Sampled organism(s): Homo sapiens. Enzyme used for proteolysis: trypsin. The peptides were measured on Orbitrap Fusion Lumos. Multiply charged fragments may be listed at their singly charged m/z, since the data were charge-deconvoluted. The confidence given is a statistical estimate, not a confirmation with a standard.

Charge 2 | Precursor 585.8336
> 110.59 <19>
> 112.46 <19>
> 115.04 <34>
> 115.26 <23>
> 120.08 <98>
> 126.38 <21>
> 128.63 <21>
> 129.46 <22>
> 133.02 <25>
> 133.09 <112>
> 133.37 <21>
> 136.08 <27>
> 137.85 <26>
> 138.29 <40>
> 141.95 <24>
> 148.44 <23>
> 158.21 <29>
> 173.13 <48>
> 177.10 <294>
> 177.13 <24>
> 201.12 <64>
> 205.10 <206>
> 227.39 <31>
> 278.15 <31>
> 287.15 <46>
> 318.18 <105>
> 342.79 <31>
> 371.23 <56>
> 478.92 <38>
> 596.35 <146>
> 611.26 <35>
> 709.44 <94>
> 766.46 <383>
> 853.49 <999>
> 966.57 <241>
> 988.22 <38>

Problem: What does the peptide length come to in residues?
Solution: A total of 11 residues.

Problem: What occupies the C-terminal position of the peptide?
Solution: That is lysine (K).

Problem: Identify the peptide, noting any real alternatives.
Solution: GFLSGLLDNVK[+8.0142] (prob. 99%)

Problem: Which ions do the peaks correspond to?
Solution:
853.49 y8
766.46 y7
177.10 a2
966.57 y9
205.10 b2
596.35 y5
318.18 b3
120.08 Imm-F
709.44 y6
201.12 internal-LS
371.23 internal-LSGL
173.13 internal-LS-CO

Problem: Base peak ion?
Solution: m/z 853.49 is labelled y8, which refers to the last 8 residues (SGLLDNVK), charge 1+.

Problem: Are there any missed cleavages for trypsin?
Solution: No site was missed.

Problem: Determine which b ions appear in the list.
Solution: b2 and b3.

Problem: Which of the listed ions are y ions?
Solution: y5, y6, y7, y8 and y9.